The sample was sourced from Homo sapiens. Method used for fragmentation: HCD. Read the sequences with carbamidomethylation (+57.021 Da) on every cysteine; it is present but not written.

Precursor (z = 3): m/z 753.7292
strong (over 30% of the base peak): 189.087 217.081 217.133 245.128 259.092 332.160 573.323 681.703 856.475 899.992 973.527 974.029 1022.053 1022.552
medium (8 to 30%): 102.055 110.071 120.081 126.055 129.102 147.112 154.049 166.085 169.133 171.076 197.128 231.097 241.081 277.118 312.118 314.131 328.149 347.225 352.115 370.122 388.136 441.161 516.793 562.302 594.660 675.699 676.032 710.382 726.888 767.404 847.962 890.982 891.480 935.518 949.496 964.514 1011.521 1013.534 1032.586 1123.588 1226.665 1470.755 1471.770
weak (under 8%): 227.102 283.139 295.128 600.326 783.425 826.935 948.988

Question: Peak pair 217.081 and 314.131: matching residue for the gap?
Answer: The spacing of 97.050 matches proline (P), whose residue mass is 97.053.

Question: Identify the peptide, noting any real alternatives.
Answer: SEPFSPSLRPEPPKHPESIK [99%]

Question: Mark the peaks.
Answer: y1 at 147.112, y3 at 347.225, y5 at 573.323, y6 at 710.382, y9 at 1032.586, y9^2+ at 516.793, y15^2+ at 856.475, y16^2+ at 899.992, y17^2+ at 973.527, y18^2+ at 1022.053, y18^3+ at 681.703, b2 at 217.081, b3 at 314.131, y1-H2O at 129.102, y15-NH3^2+ at 847.962, y16-H2O^2+ at 890.982, y16-NH3^2+ at 891.480, y17-H2O^2+ at 964.514, y18-NH3^2+ at 1013.534, a2 at 189.087, internal-PF-CO at 217.133, internal-EP at 227.102, internal-PF at 245.128, internal-PFS at 332.160, imm. E at 102.055, imm. H at 110.071, imm. F at 120.081, y17^2+ isotope at 974.029, y18^2+ isotope at 1022.552